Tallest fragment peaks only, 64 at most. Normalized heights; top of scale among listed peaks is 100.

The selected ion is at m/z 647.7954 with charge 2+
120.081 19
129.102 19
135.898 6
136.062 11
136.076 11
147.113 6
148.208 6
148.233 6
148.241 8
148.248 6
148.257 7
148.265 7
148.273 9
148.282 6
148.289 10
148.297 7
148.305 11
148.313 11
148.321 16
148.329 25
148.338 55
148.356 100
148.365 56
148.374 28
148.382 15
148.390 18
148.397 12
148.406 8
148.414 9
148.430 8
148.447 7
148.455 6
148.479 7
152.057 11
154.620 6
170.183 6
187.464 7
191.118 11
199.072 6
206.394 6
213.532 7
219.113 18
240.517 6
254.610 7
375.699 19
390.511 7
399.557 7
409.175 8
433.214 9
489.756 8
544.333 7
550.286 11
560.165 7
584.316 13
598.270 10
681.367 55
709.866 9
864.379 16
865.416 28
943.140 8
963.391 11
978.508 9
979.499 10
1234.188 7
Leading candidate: FALDS[+79.9663]PPQSPR
P(correct): 0.99
Alternative assignments: -
PTMs: phosphorylation on S5
Molecular formula: C54H84N15O20P
Theoretical neutral mass: 1293.5755 Da
Share of listed intensity explained: 24%
Bonds covered: 4 of 10
Measured neutral mass: 1293.576 Da
Order not shown by the fragments: F1-A2, D4-S5, P7-R11
Matched peaks:
120.081 19 immonium F
129.102 19 ?
135.898 6 ?
136.062 11 ?
136.076 11 ?
147.113 6 ?
148.208 6 ?
148.233 6 ?
148.241 8 ?
148.248 6 ?
148.257 7 ?
148.265 7 ?
148.273 9 ?
148.282 6 ?
148.289 10 ?
148.297 7 ?
148.305 11 ?
148.313 11 ?
148.321 16 ?
148.329 25 ?
148.338 55 ?
148.356 100 ?
148.365 56 ?
148.374 28 ?
148.382 15 ?
148.390 18 ?
148.397 12 ?
148.406 8 ?
148.414 9 ?
148.430 8 ?
148.447 7 ?
148.455 6 ?
148.479 7 ?
152.057 11 ?
154.620 6 ?
170.183 6 ?
187.464 7 ?
191.118 11 a2
199.072 6 ?
206.394 6 ?
213.532 7 ?
219.113 18 b2
240.517 6 ?
254.610 7 ?
375.699 19 y7-H3PO4 2+
390.511 7 ?
399.557 7 ?
409.175 8 ?
433.214 9 y8-H3PO4 2+
489.756 8 y9-H3PO4 2+
544.333 7 ?
550.286 11 ?
560.165 7 ?
584.316 13 y5
598.270 10 ?
681.367 55 y6
709.866 9 ?
864.379 16 ?
865.416 28 y8-H3PO4
943.140 8 ?
963.391 11 y8
978.508 9 y9-H3PO4
979.499 10 y9-H3PO4 isotope
1234.188 7 ?

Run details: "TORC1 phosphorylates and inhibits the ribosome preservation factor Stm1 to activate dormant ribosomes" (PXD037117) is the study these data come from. The study's record names Saccharomyces cerevisiae and Homo sapiens. Sample conditions: extract: phosphopeptides (Fe(III)-IMAC enrichment). Instrument of acquisition: Orbitrap Fusion Lumos.